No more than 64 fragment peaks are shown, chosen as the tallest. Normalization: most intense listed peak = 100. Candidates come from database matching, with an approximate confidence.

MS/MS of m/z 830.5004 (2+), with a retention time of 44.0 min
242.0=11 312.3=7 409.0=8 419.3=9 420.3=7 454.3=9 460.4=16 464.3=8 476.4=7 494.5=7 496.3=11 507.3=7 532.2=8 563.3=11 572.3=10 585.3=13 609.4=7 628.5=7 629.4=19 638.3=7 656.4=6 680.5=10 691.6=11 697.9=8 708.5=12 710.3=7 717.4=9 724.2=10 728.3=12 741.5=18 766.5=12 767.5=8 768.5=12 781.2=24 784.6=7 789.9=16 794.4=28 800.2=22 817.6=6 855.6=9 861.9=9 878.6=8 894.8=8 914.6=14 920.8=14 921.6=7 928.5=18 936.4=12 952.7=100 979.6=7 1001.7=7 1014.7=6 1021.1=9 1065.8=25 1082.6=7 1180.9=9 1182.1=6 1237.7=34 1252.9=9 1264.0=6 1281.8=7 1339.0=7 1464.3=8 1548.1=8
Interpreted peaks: {"y4": 572.3, "y5": 629.4, "y7": 855.6, "y8": 952.7, "y9": 1065.8, "y10": 1180.9, "y11": 1237.7, "y14++": 781.2, "b7": 708.5, "b13": 1339.0, "a7": 680.5}
Possible peptides:
* VPLLGDIPLLGHLFR (confidence 99%)
Modifications: none
Elemental formula: C80H130N20O18
Bonds covered: 9 of 14
Protein: General secretion pathway protein D (gspD, Q1D9E0)
Protein positions: 674-688
Observed mass: 1658.986 Da

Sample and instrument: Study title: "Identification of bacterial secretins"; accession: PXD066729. Sample details: organism: Microcoleus autumnalis (Phormidium autumnale); material: cell envelope. Protease used: trypsin. Fragmentation by CID; spectra measured on LTQ Orbitrap Elite. The fragment scans are low resolution (about ±0.5 m/z).